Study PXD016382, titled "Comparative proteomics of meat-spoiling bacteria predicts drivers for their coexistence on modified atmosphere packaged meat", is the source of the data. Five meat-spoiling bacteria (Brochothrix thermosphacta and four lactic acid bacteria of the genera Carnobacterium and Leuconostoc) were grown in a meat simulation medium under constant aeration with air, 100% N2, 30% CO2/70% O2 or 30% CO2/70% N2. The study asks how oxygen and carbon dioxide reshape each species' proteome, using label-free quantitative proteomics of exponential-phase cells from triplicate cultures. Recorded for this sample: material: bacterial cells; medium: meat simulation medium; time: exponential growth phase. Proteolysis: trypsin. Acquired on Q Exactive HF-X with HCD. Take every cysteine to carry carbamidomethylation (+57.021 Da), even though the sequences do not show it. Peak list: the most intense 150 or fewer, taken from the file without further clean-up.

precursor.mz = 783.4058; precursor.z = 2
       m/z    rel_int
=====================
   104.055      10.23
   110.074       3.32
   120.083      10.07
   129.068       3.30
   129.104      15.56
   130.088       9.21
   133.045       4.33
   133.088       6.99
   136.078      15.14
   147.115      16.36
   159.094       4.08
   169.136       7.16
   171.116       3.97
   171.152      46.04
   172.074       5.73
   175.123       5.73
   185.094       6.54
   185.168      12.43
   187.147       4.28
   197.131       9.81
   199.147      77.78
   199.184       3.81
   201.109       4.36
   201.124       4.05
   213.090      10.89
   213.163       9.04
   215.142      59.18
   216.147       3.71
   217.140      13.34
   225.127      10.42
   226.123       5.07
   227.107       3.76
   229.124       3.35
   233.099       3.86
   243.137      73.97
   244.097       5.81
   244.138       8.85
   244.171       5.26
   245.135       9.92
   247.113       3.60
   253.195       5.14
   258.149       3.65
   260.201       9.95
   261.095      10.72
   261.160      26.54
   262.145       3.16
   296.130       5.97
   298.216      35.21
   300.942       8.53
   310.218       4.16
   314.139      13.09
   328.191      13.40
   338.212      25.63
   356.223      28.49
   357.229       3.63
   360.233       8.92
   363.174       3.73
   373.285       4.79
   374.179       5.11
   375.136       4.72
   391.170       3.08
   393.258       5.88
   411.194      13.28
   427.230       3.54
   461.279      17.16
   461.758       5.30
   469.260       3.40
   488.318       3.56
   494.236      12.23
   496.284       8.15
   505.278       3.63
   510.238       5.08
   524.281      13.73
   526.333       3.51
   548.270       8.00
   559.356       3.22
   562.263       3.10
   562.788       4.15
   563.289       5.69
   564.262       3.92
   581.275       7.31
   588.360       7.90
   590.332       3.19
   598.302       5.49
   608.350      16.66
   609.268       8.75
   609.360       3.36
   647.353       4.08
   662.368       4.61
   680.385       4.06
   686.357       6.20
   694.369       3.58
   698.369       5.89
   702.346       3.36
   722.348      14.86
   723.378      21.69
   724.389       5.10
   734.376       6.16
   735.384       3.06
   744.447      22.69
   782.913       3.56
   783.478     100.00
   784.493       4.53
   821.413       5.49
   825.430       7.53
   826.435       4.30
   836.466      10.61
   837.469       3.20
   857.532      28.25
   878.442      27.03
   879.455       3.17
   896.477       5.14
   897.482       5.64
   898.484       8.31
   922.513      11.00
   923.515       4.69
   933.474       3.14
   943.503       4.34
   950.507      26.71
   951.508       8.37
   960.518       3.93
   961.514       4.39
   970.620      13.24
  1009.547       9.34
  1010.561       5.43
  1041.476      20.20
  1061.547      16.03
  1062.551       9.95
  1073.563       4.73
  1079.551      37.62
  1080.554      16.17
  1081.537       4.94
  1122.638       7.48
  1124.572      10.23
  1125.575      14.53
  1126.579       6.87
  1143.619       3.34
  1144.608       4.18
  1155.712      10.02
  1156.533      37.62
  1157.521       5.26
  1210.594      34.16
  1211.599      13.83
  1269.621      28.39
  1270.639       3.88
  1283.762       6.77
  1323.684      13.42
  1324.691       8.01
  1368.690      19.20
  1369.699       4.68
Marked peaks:
147.12,y1+
261.16,y2+
360.23,y3+
461.28,y4+
608.35,y5+
723.38,y6+
836.47,y7+
950.51,y8+
1079.55,y9+
1210.59,y10+
1323.68,y11+
243.14,b2+
356.22,b3+
129.10,y1-H2O+
130.09,y1-NH3+
933.47,y8-NH3+
1061.55,y9-H2O+
225.13,b2-H2O+
338.21,b3-H2O+
469.26,b4-H2O+
598.30,b5-H2O+
825.43,b7-H2O+
215.14,a2+
374.18,int. LME
375.14,int. MEN
104.06,immonium M
120.08,immonium F
216.15,a2+ isotope
244.14,b2+ isotope
357.23,b3+ isotope
826.44,b7-H2O+ isotope
837.47,y7+ isotope
951.51,y8+ isotope
1062.55,y9-H2O+ isotope
1080.55,y9+ isotope
1211.60,y10+ isotope
1324.69,y11+ isotope
Best match: ELLMENLDFTVNK
Confidence: 0.99
Modified residues: none; Chemical formula: C69H112N16O23S; Theoretical neutral mass: 1564.7807 Da; Precursor mass error: +10.4 ppm; Share of listed intensity explained: 35%; Backbone bonds with an ion: 11 of 12; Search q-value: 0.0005; Source protein: ABC transporter ATP-binding protein (BTBSAS_160006, A0A1D2L2S1); Residues whose order the peaks leave open: E1-L2